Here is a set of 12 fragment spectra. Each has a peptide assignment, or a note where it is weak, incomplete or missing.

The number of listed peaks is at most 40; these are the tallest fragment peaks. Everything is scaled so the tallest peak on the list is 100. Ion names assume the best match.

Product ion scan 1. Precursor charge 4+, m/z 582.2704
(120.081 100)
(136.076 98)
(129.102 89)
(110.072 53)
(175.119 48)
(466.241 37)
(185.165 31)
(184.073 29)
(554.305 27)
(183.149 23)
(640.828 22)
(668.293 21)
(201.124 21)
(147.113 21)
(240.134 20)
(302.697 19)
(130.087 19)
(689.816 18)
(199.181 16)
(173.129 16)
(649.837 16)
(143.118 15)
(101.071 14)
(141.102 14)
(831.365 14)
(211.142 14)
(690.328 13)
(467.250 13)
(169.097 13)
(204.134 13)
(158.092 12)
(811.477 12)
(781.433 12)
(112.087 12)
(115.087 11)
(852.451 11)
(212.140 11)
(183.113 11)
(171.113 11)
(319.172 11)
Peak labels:
y1+: 175.12
y3+: 319.17
y4+: 466.24
y6+: 668.29
y7+: 831.37
y1-NH3+: 158.09
b12-H3PO4++: 649.84
b12-H2O++: 689.82
imm. Q: 101.07
imm. R-NH3: 112.09
imm. F: 120.08
imm. Y: 136.08
Possible sequences:
1. RSSVPRPQS[Phospho]AYSVYSDFGSR: doubtful, 30%
2. RSS[Phospho]VPRPQSAYSVYSDFGSR: doubtful, 25%
3. RS[Phospho]SVPRPQSAYSVYSDFGSR: doubtful, 20%
4. RSSVPRPQSAYS[Phospho]VYSDFGSR: doubtful, 10%
Too few site-determining ions to place the modification firmly.

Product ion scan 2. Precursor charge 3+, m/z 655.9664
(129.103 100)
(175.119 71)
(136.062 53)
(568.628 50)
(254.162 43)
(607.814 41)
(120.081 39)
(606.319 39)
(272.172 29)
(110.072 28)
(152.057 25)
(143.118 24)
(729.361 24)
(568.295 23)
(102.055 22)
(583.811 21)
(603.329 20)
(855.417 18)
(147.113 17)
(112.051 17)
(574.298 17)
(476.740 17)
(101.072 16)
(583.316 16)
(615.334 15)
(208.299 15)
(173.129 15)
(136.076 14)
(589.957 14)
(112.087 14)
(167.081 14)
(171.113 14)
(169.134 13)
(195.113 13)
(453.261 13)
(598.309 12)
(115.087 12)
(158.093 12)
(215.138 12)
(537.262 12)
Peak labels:
y1+: 175.12
y2+: 272.17
y7+: 855.42
y8++: 476.74
y1-NH3+: 158.09
y2-H2O+: 254.16
imm. E: 102.06
imm. R-NH3: 112.09
Possible sequences:
1. STSREGTKS[Phospho]PPVEEEPR: tentative, 50%
2. S[Phospho]TSREGTKSPPVEEEPR: doubtful, 20%
3. STS[Phospho]REGTKSPPVEEEPR: doubtful, 10%
4. STSREGT[Phospho]KSPPVEEEPR: doubtful, 5%
Too few site-determining ions to place the modification firmly.

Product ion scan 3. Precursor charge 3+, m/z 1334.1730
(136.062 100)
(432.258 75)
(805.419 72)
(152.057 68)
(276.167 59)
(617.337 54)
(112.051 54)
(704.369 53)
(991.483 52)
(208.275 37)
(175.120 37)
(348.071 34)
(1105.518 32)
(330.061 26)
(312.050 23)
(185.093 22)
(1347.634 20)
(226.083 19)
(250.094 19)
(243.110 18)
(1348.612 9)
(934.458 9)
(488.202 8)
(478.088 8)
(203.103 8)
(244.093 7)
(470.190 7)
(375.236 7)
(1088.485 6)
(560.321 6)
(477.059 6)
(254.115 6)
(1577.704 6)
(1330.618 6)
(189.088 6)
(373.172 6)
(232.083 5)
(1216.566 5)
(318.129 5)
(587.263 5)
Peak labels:
y1+: 175.12
y2+: 276.17
y3+: 375.24
y4+: 432.26
y5+: 560.32
y6+: 617.34
y7+: 704.37
y8+: 805.42
y9+: 934.46
y10+: 991.48
y11+: 1105.52
y13+: 1347.63
y15+: 1577.70
b2+: 189.09
y11-NH3+: 1088.49
y12-NH3+: 1216.57
y13-NH3+: 1330.62
b4-H2O+: 373.17
b5-H2O+: 488.20
b6-H2O+: 587.26
TT-H2O internal: 185.09
TT internal: 203.10
EN-H2O internal: 226.08
NQ internal: 243.11
EN internal: 244.09
TTD internal: 318.13
Possible sequences:
1. TSTTDVDEDDDEDSDEENETT[Phospho]TENQNGETSGQGVTR: doubtful, 20%
2. TSTTDVDEDDDEDS[Phospho]DEENETTTENQNGETSGQGVTR: doubtful, 20%
3. TSTTDVDEDDDEDSDEENET[Phospho]TTENQNGETSGQGVTR: doubtful, 15%
4. TSTT[Phospho]DVDEDDDEDSDEENETTTENQNGETSGQGVTR: doubtful, 10%
Too few site-determining ions to place the modification firmly.

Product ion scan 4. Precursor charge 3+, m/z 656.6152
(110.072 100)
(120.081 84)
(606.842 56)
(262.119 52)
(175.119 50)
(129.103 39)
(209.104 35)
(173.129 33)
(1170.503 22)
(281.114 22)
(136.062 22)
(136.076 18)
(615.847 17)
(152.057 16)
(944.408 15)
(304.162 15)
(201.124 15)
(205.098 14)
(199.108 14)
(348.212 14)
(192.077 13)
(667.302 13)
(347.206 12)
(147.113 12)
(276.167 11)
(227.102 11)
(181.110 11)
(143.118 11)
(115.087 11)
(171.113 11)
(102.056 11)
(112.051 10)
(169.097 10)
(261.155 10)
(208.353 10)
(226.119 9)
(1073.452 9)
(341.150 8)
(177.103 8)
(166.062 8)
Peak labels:
y1+: 175.12
y2+: 304.16
y5+: 667.30
y7+: 944.41
y8+: 1073.45
y9+: 1170.50
b2+: 209.10
a2+: 181.11
imm. E: 102.06
imm. H: 110.07
imm. Y: 136.08
Possible sequences:
1. AHS[Phospho]ATLHPENYYAEER: tentative, 60%
2. AHSAT[Phospho]LHPENYYAEER: doubtful, 30%
Too few site-determining ions to place the modification firmly.

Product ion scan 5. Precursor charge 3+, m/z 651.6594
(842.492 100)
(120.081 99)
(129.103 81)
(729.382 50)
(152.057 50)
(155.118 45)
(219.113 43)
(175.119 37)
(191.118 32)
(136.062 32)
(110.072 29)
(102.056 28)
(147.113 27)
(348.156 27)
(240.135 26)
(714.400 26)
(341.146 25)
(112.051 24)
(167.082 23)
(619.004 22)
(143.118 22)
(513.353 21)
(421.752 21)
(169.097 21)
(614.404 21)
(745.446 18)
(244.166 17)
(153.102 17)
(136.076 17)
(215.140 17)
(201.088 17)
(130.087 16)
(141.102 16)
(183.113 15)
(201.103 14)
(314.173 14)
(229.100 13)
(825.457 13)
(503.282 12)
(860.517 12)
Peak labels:
y1+: 147.11
y4+: 513.35
y5+: 614.40
y6+: 745.45
y7+: 842.49
y7++: 421.75
y1-H2O+: 129.10
y1-NH3+: 130.09
y7-NH3+: 825.46
precursor-H3PO4+++: 619.00
Possible sequences:
1. S[Phospho]NSKSNSINVPMTPIRK: tentative, 40%
2. SNS[Phospho]KSNSINVPMTPIRK: doubtful, 20%
3. SNSKSNS[Phospho]INVPMTPIRK: doubtful, 15%
4. SNSKS[Phospho]NSINVPMTPIRK: doubtful, 10%
Too few site-determining ions to place the modification firmly.

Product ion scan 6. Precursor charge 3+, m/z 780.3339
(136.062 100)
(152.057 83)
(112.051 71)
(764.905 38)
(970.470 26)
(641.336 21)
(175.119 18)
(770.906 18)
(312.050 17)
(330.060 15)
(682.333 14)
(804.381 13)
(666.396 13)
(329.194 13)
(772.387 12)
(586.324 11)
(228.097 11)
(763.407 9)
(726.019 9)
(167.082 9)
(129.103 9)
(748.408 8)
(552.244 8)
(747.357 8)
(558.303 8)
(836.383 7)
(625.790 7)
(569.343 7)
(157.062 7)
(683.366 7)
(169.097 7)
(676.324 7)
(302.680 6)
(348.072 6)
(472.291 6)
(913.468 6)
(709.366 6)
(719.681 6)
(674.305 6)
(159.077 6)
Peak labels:
y1+: 175.12
y3+: 329.19
y6+: 641.34
y11+: 970.47
y18++: 836.38
y18-CH4SO++: 804.38
b2-H2O+: 157.06
b3-H2O+: 228.10
Possible sequences:
1. SSASS[Phospho]PAPPM[Oxidation]GM[Oxidation]GVGGGSAPNTPGR: doubtful, 25%
2. S[Phospho]SASSPAPPM[Oxidation]GM[Oxidation]GVGGGSAPNTPGR: doubtful, 15%
3. SS[Phospho]ASSPAPPM[Oxidation]GM[Oxidation]GVGGGSAPNTPGR: doubtful, 10%
4. SSAS[Phospho]SPAPPM[Oxidation]GM[Oxidation]GVGGGSAPNTPGR: doubtful, 5%
Too few site-determining ions to place the modification firmly.

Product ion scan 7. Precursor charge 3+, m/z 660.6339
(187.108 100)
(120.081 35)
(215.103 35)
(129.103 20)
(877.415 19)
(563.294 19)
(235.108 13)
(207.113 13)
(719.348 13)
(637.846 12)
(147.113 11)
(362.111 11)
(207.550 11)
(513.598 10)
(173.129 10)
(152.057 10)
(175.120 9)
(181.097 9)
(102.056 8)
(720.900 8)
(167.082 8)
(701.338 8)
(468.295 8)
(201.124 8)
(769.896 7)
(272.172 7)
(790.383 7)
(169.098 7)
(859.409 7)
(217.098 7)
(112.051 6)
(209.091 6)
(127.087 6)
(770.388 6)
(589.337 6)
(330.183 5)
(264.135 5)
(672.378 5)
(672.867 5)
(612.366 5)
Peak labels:
y1+: 147.11
y4+: 468.30
b2+: 215.10
y1-H2O+: 129.10
y11-H3PO4++: 589.34
y14-H3PO4++: 769.90
a2+: 187.11
PPS[Phospho] internal: 362.11
imm. E: 102.06
Possible sequences:
1. DVEPPS[Phospho]PTAS[Phospho]KKDAHIK: leaning, 65%
2. DVEPPS[Phospho]PT[Phospho]ASKKDAHIK: doubtful, 25%
Too few site-determining ions to place the modification firmly.

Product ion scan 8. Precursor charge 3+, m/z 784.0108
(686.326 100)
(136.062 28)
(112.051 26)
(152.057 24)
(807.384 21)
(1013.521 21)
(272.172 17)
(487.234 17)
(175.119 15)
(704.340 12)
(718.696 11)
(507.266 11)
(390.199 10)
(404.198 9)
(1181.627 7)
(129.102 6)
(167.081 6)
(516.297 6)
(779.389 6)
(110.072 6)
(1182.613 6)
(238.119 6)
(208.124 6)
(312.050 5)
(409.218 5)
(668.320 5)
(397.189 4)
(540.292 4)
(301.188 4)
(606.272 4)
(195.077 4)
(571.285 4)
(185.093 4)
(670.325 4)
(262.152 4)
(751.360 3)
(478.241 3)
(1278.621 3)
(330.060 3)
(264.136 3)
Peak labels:
y1+: 175.12
y4+: 516.30
y9+: 1013.52
y9++: 507.27
b7-H3PO4+: 670.33
b8-H3PO4+: 807.38
b8-H3PO4++: 404.20
imm. H: 110.07
Possible sequences:
1. S[Phospho]ASRQTGHPS[Phospho]PAPSNAQPMIR: tentative, 60%
2. SAS[Phospho]RQTGHPS[Phospho]PAPSNAQPMIR: doubtful, 20%
3. SASRQT[Phospho]GHPS[Phospho]PAPSNAQPMIR: doubtful, 10%
Too few site-determining ions to place the modification firmly.

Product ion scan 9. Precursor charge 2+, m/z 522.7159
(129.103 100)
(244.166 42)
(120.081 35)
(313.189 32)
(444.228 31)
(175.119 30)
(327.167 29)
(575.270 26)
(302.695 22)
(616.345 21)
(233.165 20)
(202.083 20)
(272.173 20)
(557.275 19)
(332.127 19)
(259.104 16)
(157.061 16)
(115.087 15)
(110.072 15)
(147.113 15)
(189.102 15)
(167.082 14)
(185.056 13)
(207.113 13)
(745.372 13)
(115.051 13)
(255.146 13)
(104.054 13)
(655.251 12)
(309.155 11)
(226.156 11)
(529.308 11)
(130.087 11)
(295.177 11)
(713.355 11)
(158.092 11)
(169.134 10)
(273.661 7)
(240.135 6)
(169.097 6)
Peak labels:
y1+: 147.11
y2+: 244.17
b2+: 202.08
b3+: 259.10
y1-H2O+: 129.10
y1-NH3+: 130.09
y2-H2O+: 226.16
y3-H3PO4+: 313.19
y4-H3PO4+: 444.23
y5-H3PO4+: 575.27
y7-H3PO4+: 745.37
b2-NH3+: 185.06
imm. M: 104.05
Possible sequences:
1. SNGLMMS[Phospho]PK: confident, 99%
Theoretical neutral mass: 1043.4181 Da | Residues the ladder does not order: S1-N2, L4-S7

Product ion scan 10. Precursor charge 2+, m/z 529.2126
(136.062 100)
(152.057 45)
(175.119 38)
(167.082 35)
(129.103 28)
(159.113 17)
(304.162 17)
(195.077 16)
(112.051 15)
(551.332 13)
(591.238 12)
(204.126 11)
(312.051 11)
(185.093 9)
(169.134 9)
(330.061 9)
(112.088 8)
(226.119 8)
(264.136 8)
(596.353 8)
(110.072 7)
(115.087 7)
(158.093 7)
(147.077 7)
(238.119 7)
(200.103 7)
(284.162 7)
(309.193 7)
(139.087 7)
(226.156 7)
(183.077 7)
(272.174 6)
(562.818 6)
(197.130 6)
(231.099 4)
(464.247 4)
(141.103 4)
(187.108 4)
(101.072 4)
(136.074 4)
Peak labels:
y1+: 175.12
y2+: 304.16
y5+: 591.24
b2+: 187.11
y1-NH3+: 158.09
a2+: 159.11
imm. R-NH3: 112.09
Possible sequences:
1. VSS[Phospho]LGDDER: leaning, 70%
2. VS[Phospho]SLGDDER: doubtful, 25%
Too few site-determining ions to place the modification firmly.

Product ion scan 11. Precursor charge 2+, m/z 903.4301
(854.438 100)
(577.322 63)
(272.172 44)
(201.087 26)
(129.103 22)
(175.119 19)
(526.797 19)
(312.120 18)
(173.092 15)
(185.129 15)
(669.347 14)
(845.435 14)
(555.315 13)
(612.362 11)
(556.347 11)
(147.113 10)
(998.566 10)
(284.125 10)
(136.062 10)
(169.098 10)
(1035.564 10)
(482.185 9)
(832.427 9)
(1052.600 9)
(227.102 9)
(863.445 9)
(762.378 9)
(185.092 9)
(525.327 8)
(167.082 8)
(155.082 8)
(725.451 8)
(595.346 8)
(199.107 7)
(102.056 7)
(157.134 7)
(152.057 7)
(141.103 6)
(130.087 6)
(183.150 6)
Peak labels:
y1+: 175.12
y2+: 272.17
y4+: 525.33
y5+: 612.36
y6+: 725.45
y9+: 1052.60
y9++: 526.80
y10++: 577.32
b2+: 185.13
y9-NH3+: 1035.56
y12-H3PO4++: 669.35
y14-H3PO4++: 762.38
a2+: 157.13
precursor-H3PO4++: 854.44
SP-H2O internal: 167.08
SP internal: 185.09
TP internal: 199.11
imm. E: 102.06
Possible sequences:
1. LAADS[Phospho]DTPTELSPRPR: fairly confident, 90%
Theoretical neutral mass: 1804.8357 Da | Residues the ladder does not order: L1-A2, A3-D6, P8-E10, P13-R14

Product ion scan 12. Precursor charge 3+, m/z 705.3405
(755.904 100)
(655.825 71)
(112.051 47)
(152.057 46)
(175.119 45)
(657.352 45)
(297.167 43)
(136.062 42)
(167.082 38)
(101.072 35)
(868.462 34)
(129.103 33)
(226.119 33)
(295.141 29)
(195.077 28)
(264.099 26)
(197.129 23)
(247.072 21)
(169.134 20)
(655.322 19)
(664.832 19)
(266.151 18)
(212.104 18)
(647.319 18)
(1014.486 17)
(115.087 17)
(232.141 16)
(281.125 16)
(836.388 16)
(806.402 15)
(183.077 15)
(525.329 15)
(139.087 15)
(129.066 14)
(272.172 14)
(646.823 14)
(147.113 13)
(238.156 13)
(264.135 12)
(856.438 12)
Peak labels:
y1+: 175.12
y4+: 525.33
y14++: 755.90
y16++: 868.46
b2+: 212.10
b2-NH3+: 195.08
b3-H3PO4+: 281.13
APP internal: 266.15
imm. Q: 101.07
Possible sequences:
1. NPS[Phospho]PQPQTETSVTAAPPRR: fairly confident, 90%
Theoretical neutral mass: 2112.9953 Da | Residues the ladder does not order: N1-P2, P4-Q5, P6-A15, P16-R18

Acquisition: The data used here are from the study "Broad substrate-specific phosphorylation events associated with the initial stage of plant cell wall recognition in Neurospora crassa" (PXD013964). The origin of the sample is Neurospora crassa. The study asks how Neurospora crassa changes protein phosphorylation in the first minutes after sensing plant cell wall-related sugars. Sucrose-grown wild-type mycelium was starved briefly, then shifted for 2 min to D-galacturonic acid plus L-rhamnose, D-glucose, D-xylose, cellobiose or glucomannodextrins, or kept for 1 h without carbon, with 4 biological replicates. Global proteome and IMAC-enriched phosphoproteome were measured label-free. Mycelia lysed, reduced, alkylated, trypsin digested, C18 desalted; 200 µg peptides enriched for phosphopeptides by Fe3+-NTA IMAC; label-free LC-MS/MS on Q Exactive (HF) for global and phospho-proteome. enzyme=trypsin.